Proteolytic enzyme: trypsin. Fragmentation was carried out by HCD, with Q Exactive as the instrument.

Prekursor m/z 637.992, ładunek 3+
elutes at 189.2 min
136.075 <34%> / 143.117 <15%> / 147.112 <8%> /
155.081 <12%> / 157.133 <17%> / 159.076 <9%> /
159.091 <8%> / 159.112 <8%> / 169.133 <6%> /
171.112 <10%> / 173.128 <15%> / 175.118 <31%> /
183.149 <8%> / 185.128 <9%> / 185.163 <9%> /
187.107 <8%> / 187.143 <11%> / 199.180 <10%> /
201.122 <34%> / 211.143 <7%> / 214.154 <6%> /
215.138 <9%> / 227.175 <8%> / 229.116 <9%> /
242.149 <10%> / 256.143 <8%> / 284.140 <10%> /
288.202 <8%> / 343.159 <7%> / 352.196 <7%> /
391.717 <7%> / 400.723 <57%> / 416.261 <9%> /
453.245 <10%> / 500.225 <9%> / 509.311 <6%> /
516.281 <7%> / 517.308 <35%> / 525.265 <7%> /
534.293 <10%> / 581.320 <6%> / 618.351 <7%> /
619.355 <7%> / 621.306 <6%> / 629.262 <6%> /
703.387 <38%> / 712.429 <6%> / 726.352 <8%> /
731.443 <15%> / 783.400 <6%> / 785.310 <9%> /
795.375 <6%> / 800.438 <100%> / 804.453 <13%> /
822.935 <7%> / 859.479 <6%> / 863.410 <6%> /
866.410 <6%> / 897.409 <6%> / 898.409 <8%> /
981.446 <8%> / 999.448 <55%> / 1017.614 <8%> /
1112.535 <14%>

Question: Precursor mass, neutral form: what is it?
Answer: Multiplying (m/z − 1.00728) by 3 gives a neutral mass of 1910.954 Da.

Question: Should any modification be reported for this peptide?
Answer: No, nothing to report.

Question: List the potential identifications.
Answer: TLHTWSSADLPWTLQR [firm]

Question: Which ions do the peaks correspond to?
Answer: 175.12 [y1] | 416.26 [y3] | 517.31 [y4] | 703.39 [y5] | 800.44 [y6] | 400.72 [y6(2+)] | 215.14 [b2] | 352.20 [b3] | 453.25 [b4] | 726.35 [b6] | 999.45 [b9] | 500.23 [b9(2+)] | 1112.54 [b10] | 391.72 [y6-H2O(2+)] | 621.31 [b5-H2O] | 795.38 [b7-H2O] | 866.41 [b8-H2O] | 981.45 [b9-H2O] | 187.14 [a2] | 159.08 [int(SA)] | 183.15 [int(LP-CO)] | 201.12 [int(DL-CO)] | 211.14 [int(LP)] | 214.15 [int(LQ-CO)] | 229.12 [int(DL)] | 242.15 [int(LQ)] | 256.14 [int(PW-CO)] | 284.14 [int(PW)] | 159.09 [immonium W]

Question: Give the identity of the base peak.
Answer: Peak m/z 800.438 -> y6: the last 6 residues (PWTLQR), charge 1+.

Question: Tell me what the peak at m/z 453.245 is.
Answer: The m/z 453.245 peak is b4, meaning the first 4 residues (TLHT), charge 1+.

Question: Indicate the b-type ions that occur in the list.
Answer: b2, b3, b4, b6, b9 and b10.